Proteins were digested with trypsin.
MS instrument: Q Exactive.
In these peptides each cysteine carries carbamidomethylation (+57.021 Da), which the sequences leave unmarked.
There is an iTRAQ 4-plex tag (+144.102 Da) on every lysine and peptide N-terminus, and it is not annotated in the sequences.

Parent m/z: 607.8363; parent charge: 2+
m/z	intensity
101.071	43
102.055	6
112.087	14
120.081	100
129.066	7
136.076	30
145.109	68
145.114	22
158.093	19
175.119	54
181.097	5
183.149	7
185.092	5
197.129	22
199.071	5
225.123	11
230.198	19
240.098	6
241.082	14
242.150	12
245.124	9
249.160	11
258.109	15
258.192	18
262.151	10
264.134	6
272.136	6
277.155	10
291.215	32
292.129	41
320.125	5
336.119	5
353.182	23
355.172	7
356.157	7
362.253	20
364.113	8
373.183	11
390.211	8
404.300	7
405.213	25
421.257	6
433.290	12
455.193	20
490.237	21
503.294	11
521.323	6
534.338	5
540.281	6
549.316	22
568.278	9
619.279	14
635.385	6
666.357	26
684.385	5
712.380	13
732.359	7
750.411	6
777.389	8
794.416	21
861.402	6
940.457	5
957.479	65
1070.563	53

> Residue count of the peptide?
Residue count: 8.

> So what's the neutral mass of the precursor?
1213.658 Da [(m/z − 1.00728) × 2].

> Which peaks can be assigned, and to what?
175.119 [y1] | 262.151 [y2] | 390.211 [y3] | 503.294 [y4] | 666.357 [y5] | 794.416 [y6] | 957.479 [y7] | 258.192 [b1] | 421.257 [b2] | 549.316 [b3] | 712.380 [b4] | 158.093 [y1-NH3] | 245.124 [y2-NH3] | 373.183 [y3-NH3] | 777.389 [y6-NH3] | 940.457 [y7-NH3] | 230.198 [a1] | 521.323 [a3] | 684.385 [a4] | 405.213 [internal-QYI] | 455.193 [internal-YQY] | 568.278 [internal-YQYI] | 101.071 [imm. Q] | 112.087 [imm. R-NH3] | 136.076 [imm. Y] | 145.109 [cleaved tag]

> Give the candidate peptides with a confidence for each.
IYQYIQSR
Certainty: 99%

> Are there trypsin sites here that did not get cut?
No site was missed.